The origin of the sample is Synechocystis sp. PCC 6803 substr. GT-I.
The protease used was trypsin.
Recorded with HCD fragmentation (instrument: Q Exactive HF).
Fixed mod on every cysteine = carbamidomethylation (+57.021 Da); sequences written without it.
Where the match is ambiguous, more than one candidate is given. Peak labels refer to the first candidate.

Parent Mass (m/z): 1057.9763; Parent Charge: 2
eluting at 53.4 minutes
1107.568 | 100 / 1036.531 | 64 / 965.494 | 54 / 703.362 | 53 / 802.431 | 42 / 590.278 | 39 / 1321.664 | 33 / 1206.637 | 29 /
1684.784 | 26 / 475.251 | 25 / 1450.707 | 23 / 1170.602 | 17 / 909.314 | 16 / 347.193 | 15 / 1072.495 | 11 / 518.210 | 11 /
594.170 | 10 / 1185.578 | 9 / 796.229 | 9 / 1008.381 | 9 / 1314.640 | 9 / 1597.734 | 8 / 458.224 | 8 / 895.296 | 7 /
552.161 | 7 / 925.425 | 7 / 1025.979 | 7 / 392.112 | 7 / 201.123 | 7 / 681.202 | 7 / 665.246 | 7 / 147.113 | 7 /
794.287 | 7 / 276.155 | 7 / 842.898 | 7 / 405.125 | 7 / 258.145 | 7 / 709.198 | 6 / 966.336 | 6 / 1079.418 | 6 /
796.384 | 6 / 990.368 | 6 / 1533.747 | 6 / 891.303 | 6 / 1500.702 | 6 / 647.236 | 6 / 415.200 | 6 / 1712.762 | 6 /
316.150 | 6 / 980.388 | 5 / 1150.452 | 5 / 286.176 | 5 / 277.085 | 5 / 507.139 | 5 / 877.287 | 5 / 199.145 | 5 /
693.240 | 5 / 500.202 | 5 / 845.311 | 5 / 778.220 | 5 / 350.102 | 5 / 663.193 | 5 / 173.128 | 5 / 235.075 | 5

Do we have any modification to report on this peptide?
Reportable modification: yes; oxidation on M6.

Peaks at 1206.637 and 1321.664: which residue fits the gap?
The difference is 115.027, which corresponds to aspartate (D), residue mass 115.027.

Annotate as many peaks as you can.
y1: 147.11
a2: 173.13
b2: 201.12
y2-H2O: 258.15
y2: 276.16
internal M[Oxidation]E: 277.09
b3: 316.15
y3: 347.19
internal SDM[Oxidation]: 350.10
internal DM[Oxidation]E: 392.11
internal SDSD: 405.13
y4-NH3: 458.22
y4: 475.25
b5-H2O: 500.20
internal DM[Oxidation]ED: 507.14
b5: 518.21
y5: 590.28
b6-H2O: 647.24
b6: 665.25
y6: 703.36
b7: 794.29
y7: 802.43
b8-CH4SO: 845.31
b8-H2O: 891.30
b8: 909.31
y8: 965.49
a9: 980.39
b9-H2O: 990.37
b9: 1008.38
parent-CH4SO++: 1025.98
y9: 1036.53
b10: 1079.42
y10: 1107.57
b11: 1150.45
y11: 1206.64
y12: 1321.66
y13: 1450.71
y14-CH4SO: 1533.75
y14: 1597.73
y15: 1712.76

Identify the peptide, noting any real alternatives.
ISDSDM[Oxidation]EDVAAYVLDQAEK [0.99]

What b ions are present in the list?
b2, b3, b5, b6, b7, b8, b9, b10 and b11.